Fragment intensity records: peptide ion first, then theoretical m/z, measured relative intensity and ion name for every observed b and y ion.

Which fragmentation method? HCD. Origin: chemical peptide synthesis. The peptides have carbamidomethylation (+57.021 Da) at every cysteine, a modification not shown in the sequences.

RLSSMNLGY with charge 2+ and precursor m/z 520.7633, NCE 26
182.081	100	y1
239.103	100	y2
288.152	2	b5(2+)
345.174	10	b6(2+)
352.187	7	y3
357.224	2	b3
401.716	10	b7(2+)
430.226	9	b8(2+)
444.257	5	b4
575.297	15	b5
689.340	84	b6
802.424	78	b7
859.445	83	b8

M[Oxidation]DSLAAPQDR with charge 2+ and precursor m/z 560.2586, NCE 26
175.119	6	y1
263.070	55	b2
290.146	2	y2
350.102	29	b3
463.186	12	b4
515.257	96	y4
534.223	19	b5
586.294	71	y5
605.260	15	b6
657.331	100	y6
770.416	37	y7
857.448	37	y8
972.474	9	y9

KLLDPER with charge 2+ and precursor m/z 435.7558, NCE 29
175.119	13	y1
242.186	9	b2
304.162	1	y2
355.270	4	b3
401.214	100	y3
470.297	23	b4
516.241	19	y4
629.325	78	y5
696.393	3	b6
742.409	62	y6

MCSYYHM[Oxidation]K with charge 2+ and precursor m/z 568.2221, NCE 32
147.113	9	y1
292.078	55	b2
294.148	35	y2
379.110	12	b3
422.687	2	y6(2+)
431.207	42	y3
502.702	46	y7(2+)
542.174	2	b4
594.270	30	y4
757.334	25	y5
842.296	6	b6
844.366	100	y6
1004.396	42	y7